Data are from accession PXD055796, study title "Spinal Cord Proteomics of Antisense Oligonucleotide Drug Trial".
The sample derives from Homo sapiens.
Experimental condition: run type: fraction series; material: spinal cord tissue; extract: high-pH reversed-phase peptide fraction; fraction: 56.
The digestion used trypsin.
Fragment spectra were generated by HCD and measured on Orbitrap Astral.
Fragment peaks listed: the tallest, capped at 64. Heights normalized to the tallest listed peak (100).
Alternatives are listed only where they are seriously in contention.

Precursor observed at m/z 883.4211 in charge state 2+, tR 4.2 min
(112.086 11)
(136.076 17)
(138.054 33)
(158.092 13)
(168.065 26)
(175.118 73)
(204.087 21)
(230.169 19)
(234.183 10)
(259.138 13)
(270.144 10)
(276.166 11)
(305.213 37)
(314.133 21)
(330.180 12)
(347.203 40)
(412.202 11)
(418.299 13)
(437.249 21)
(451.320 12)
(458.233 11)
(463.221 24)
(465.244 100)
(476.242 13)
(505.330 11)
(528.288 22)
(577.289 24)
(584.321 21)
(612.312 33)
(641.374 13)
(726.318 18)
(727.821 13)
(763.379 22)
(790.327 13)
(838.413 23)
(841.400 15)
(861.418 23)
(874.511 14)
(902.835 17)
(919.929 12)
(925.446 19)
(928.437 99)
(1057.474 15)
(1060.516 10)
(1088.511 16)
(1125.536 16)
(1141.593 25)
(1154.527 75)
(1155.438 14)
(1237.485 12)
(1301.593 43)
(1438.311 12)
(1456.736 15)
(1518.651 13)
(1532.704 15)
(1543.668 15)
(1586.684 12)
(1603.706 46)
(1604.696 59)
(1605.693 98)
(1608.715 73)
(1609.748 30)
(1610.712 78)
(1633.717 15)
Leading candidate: [TMTpro]-C[Carbamidomethyl]FPESYTTEATR (prob. 0.99)
Modifications: a TMTpro tag on the N-terminus and carbamidomethylation on C1 | Molecular formula: C70[13C]7H117N17[15N]2O26S | Calculated mass: 1764.8313 Da | Bond coverage: 11 of 11 | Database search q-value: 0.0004 | Taxon: Homo sapiens | Precursor neutral mass: 1764.828 Da | Order not shown by the fragments: none
Peak assignments:
(112.086 11) (R-NH3 immonium)
(136.076 17) (Y immonium)
(138.054 33) (n/a)
(158.092 13) (y_1-NH3)
(168.065 26) (n/a)
(175.118 73) (y_1)
(204.087 21) (n/a)
(230.169 19) (n/a)
(234.183 10) (n/a)
(259.138 13) (y_2-NH3)
(270.144 10) (n/a)
(276.166 11) (y_2)
(305.213 37) (intact tag)
(314.133 21) (int(PES))
(330.180 12) (y_3-NH3)
(347.203 40) (y_3)
(412.202 11) (y_7-H2O^2)
(418.299 13) (n/a)
(437.249 21) (a_1)
(451.320 12) (n/a)
(458.233 11) (y_4-H2O)
(463.221 24) (n/a)
(465.244 100) (b_1)
(476.242 13) (y_4)
(505.330 11) (n/a)
(528.288 22) (n/a)
(577.289 24) (y_5)
(584.321 21) (a_2)
(612.312 33) (b_2)
(641.374 13) (n/a)
(726.318 18) (n/a)
(727.821 13) (n/a)
(763.379 22) (n/a)
(790.327 13) (n/a)
(838.413 23) (b_4)
(841.400 15) (y_7)
(861.418 23) (n/a)
(874.511 14) (n/a)
(902.835 17) (n/a)
(919.929 12) (n/a)
(925.446 19) (b_5)
(928.437 99) (y_8)
(1057.474 15) (y_9)
(1060.516 10) (n/a)
(1088.511 16) (b_6)
(1125.536 16) (n/a)
(1141.593 25) (n/a)
(1154.527 75) (y_10)
(1155.438 14) (n/a)
(1237.485 12) (n/a)
(1301.593 43) (y_11)
(1438.311 12) (n/a)
(1456.736 15) (n/a)
(1518.651 13) (n/a)
(1532.704 15) (n/a)
(1543.668 15) (n/a)
(1586.684 12) (n/a)
(1603.706 46) (n/a)
(1604.696 59) (n/a)
(1605.693 98) (n/a)
(1608.715 73) (n/a)
(1609.748 30) (n/a)
(1610.712 78) (n/a)
(1633.717 15) (n/a)